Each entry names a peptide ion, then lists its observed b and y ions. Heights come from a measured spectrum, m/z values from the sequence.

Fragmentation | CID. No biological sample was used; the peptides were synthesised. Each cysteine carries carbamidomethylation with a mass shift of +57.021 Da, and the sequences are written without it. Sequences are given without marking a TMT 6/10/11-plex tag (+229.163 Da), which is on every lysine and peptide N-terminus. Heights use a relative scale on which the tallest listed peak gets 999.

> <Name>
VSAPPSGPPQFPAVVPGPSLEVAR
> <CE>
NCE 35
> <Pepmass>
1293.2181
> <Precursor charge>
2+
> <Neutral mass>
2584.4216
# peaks
416.2707=50 <b2>
487.3078=100 <b3>
584.3605=20 <b4>
768.4453=40 <b6>
771.4359=20 <y7>
825.4668=80 <b7>
828.4574=30 <y8>
880.9883=80 <y17(2+)>
909.4991=10 <y18(2+)>
922.5195=20 <b8>
925.5101=729 <y9>
1024.5786=200 <y10>
1050.0679=999 <y21(2+)>
1085.5864=40 <y22(2+)>
1123.6470=50 <y11>
1147.6309=70 <b10>
1194.6841=20 <y12>
1291.7368=30 <y13>
1294.6993=40 <b11>
1438.8053=90 <y14>
1462.7892=30 <b13>
1561.8575=120 <b14>
1566.8639=10 <y15>
1660.9260=250 <b15>
1663.9166=60 <y16>
1760.9694=130 <y17>
1817.9908=60 <y18>
1905.0228=30 <y19>
$$$$

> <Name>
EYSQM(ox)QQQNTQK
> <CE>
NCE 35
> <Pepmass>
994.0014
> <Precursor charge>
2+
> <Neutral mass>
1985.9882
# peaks
359.2128=541 <b1>
376.2757=916 <y1>
488.2747=83 <y6(2+)>
504.3343=458 <y2>
522.2761=624 <b2>
605.3820=624 <y3>
609.3082=458 <b3>
719.4249=874 <y4>
733.3669=83 <y10(2+)>
737.3668=749 <b4>
814.8986=125 <y11(2+)>
847.4835=791 <y5>
884.4022=458 <b5>
975.5421=999 <y6>
1012.4607=250 <b6>
1103.6007=583 <y7>
1140.5193=458 <b7>
1250.6361=291 <y8>
1268.5779=458 <b8>
1378.6946=208 <y9>
1382.6208=375 <b9>
1465.7267=624 <y10>
1483.6685=333 <b10>
1611.7271=583 <b11>
1628.7900=458 <y11>
$$$$

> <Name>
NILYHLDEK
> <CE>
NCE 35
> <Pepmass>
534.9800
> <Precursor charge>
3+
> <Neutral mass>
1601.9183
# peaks
344.2131=10 <b1>
367.2183=20 <y4(2+)>
376.2757=90 <y1>
435.7478=999 <y5(2+)>
457.2972=40 <b2>
492.2974=180 <b6(2+)>
505.3183=210 <y2>
517.2794=30 <y6(2+)>
549.8109=130 <b7(2+)>
570.3813=130 <b3>
614.3322=100 <b8(2+)>
620.3453=569 <y3>
630.3635=10 <y8(2+)>
733.4293=799 <y4>
870.4882=60 <y5>
$$$$

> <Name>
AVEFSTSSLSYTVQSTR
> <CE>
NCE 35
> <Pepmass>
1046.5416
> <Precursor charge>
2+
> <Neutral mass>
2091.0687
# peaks
301.2073=148 <b1>
363.1987=86 <y3>
400.2757=481 <b2>
491.2572=173 <y4>
527.7800=25 <y9(2+)>
529.3184=999 <b3>
571.2960=25 <y10(2+)>
590.3256=136 <y5>
614.8120=25 <y11(2+)>
665.3359=25 <y12(2+)>
676.3867=728 <b4>
691.3734=419 <y6>
708.8519=12 <y13(2+)>
763.4188=493 <b5>
846.9074=210 <y15(2+)>
854.4366=419 <y7>
864.4664=456 <b6>
941.4687=654 <y8>
951.4985=345 <b7>
1038.5305=259 <b8>
1054.5527=136 <y9>
1141.5848=469 <y10>
1151.6146=259 <b9>
1228.6168=493 <y11>
1238.6466=333 <b10>
1329.6644=444 <y12>
1401.7100=197 <b11>
1416.6965=801 <y13>
1502.7576=185 <b12>
1563.7649=679 <y14>
1601.8260=74 <b13>
1692.8075=419 <y15>
1729.8846=86 <b14>
1791.8760=234 <y16>
1917.9644=62 <b16>
$$$$

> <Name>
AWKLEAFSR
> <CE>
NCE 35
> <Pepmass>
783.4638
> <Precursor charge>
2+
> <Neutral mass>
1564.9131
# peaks
262.1510=31 <y2>
301.2073=122 <b1>
409.2194=92 <y3>
479.3179=41 <b4(2+)>
480.2565=938 <y4>
487.2866=102 <b2>
540.3242=31 <y7(2+)>
543.8392=296 <b5(2+)>
579.3578=235 <b6(2+)>
609.2991=112 <y5>
633.3638=275 <y8(2+)>
652.8920=377 <b7(2+)>
696.4080=347 <b8(2+)>
722.3832=184 <y6>
844.5446=224 <b3>
957.6286=194 <b4>
1079.6411=153 <y7>
1086.6711=999 <b5>
1157.7083=122 <b6>
1265.7203=296 <y8>
1304.7767=102 <b7>
1391.8087=316 <b8>
$$$$

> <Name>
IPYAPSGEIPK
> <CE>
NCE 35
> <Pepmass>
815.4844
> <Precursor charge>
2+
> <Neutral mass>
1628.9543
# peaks
343.2543=480 <b1>
376.2757=80 <y1>
440.3070=10 <b2>
473.3285=609 <y2>
478.7843=60 <y7(2+)>
514.3029=40 <y8(2+)>
586.4125=110 <y3>
603.3704=90 <b3>
644.3610=210 <y10(2+)>
674.4075=300 <b4>
715.4551=20 <y4>
771.4603=30 <b5>
772.4766=80 <y5>
858.4922=30 <b6>
859.5087=40 <y6>
915.5137=10 <b7>
956.5614=529 <y7>
1027.5985=90 <y8>
1044.5563=130 <b8>
1157.6404=240 <b9>
1190.6619=20 <y9>
1287.7146=999 <y10>
$$$$

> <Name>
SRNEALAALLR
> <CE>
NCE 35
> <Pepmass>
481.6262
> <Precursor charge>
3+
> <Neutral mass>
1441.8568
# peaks
175.1190=210 <y1>
237.1553=100 <b2(2+)>
272.1843=20 <y5(2+)>
288.2030=50 <y2>
294.1768=110 <b3(2+)>
317.2022=10 <b1>
328.7263=30 <y6(2+)>
358.6981=450 <b4(2+)>
364.2449=30 <y7(2+)>
394.2166=370 <b5(2+)>
401.2871=90 <y3>
450.7587=200 <b6(2+)>
473.3033=110 <b2>
486.2772=110 <b7(2+)>
521.7958=619 <b8(2+)>
543.3613=370 <y5>
563.8382=30 <y10(2+)>
578.3378=999 <b9(2+)>
587.3463=20 <b3>
634.8798=250 <b10(2+)>
656.4454=230 <y6>
716.3889=20 <b4>
727.4825=240 <y7>
787.4260=40 <b5>
856.5251=30 <y8>
900.5101=20 <b6>
970.5680=30 <y9>
971.5472=20 <b7>
1042.5842=60 <b8>
1155.6683=30 <b9>
$$$$